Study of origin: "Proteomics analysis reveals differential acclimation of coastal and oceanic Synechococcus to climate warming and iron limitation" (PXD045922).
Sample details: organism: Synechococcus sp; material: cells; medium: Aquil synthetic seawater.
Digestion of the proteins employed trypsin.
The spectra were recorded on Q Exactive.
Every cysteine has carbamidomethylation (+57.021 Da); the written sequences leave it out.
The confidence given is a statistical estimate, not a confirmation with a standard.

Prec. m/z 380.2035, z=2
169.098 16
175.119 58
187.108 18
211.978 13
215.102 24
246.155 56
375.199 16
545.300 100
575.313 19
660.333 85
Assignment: VDGLEAR
Match confidence: high
Molecular formula: C31H54N10O12 | Explained intensity: 88% | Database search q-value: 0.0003
Ions assigned: y1 175.119, a2 187.108, b2 215.102, y2 246.155, y3 375.199, y5 545.300, y6 660.333